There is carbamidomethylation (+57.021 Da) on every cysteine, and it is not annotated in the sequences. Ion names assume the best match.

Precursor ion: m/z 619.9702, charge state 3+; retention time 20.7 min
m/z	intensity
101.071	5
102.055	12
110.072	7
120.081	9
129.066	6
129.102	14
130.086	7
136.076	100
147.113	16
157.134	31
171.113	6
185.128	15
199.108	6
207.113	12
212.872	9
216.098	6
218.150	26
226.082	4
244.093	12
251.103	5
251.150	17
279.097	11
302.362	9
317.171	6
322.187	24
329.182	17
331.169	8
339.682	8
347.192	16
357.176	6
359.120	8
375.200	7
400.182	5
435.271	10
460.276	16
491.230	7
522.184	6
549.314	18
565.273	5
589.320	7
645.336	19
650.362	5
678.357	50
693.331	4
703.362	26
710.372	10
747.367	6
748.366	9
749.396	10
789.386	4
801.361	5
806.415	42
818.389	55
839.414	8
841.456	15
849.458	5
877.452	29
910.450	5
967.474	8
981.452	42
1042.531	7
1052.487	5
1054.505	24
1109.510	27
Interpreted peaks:
147.113  y(1)
218.150  y(2)
347.192  y(3)
460.276  y(4)
589.320  y(5)
703.362  y(6)
818.389  y(7)
981.452  y(8)
491.230  y(8)(2+)
1052.487  y(9)
1109.510  y(10)
251.150  b(2)
322.187  b(3)
435.271  b(4)
549.314  b(5)
678.357  b(6)
339.682  b(6)(2+)
749.396  b(7)
375.200  b(7)(2+)
806.415  b(8)
877.452  b(9)
129.102  y(1)-H2O
130.086  y(1)-NH3
329.182  y(3)-H2O
801.361  y(7)-NH3
331.169  b(6)-NH3(2+)
789.386  b(8)-NH3
650.362  a(6)
849.458  a(9)
101.071  int AG-CO
129.066  int AG
157.134  int AI-CO
185.128  int AI
216.098  int NE-CO
226.082  int NE-H2O
244.093  int NE
251.103  int YD-CO
279.097  int YD
357.176  int INE
359.120  int DNE
522.184  int YDNE
102.055  imm E
110.072  imm H
136.076  imm Y
Proposed peptide: LHAINEAGAYDNEIEAK, probability 99%
Precursor error: -0.9 ppm; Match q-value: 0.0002; Protein match: ATP synthase subunit alpha 2 (atpA2, Q5ZR99); Position in protein: 487-503; Precursor neutral mass: 1856.889 Da; Termini: one end was not made by the enzyme; Order not shown by the fragments: L1-H2

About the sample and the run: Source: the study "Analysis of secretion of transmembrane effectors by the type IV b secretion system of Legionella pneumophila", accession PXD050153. Sampled organism(s): Legionella pneumophila. Digestion enzyme: trypsin. Instrument used: Q Exactive. Fragmentation used: HCD.